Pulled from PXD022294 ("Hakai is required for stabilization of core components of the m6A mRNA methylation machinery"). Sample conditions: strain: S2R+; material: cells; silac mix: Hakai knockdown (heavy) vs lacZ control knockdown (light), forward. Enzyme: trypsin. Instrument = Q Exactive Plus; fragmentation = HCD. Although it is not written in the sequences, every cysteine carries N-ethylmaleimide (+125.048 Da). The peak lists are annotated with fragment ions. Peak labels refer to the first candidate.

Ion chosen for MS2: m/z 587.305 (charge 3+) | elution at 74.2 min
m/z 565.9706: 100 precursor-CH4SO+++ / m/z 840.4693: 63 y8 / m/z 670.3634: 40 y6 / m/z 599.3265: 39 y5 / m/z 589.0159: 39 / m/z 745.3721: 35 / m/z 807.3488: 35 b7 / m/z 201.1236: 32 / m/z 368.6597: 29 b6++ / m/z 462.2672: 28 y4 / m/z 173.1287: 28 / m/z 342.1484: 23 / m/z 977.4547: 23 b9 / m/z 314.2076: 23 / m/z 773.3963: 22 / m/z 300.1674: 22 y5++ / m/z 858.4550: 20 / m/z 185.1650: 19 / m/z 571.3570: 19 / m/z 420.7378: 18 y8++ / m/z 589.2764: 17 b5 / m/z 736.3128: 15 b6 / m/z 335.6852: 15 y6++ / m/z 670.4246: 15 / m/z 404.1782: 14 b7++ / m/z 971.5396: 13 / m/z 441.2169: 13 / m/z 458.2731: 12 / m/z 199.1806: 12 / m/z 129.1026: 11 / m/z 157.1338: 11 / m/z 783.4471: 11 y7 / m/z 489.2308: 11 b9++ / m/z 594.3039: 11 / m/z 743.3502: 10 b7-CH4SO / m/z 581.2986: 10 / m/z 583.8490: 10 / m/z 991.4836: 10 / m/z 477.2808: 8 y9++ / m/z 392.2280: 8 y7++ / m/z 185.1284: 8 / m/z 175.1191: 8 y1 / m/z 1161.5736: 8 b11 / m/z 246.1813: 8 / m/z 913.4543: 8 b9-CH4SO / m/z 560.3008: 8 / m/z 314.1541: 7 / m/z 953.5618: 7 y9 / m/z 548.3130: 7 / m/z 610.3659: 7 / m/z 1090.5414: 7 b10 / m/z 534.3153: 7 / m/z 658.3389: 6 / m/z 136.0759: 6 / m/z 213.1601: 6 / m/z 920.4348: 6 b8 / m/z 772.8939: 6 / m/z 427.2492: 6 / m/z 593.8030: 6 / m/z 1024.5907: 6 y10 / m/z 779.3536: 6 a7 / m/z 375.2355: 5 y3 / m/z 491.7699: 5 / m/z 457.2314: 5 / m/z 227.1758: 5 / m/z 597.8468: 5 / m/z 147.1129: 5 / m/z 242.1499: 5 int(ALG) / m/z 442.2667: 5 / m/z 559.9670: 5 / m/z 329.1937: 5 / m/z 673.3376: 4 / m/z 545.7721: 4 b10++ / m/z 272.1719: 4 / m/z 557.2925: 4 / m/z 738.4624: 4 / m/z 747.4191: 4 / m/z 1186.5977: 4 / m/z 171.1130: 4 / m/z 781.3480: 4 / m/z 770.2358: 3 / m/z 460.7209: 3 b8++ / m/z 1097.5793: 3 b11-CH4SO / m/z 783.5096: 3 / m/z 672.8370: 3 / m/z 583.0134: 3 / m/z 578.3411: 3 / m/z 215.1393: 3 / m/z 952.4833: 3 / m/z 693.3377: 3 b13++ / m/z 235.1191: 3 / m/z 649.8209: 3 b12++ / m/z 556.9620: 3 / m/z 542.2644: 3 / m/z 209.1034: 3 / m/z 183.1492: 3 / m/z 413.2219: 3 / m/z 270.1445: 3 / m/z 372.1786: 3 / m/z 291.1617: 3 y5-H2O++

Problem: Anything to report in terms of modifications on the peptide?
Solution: Yes - oxidation on M6.

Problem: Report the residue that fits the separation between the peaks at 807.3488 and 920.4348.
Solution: That is a gap of 113.0860, so it matches leucine or isoleucine (L/I) (residue mass 113.0841).

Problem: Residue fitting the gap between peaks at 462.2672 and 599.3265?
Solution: The residue matching the gap of 137.0593 is histidine (H), residue mass 137.0589.

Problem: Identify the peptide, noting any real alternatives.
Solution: REMTAM(ox)ALGLAHSLSR (almost certain)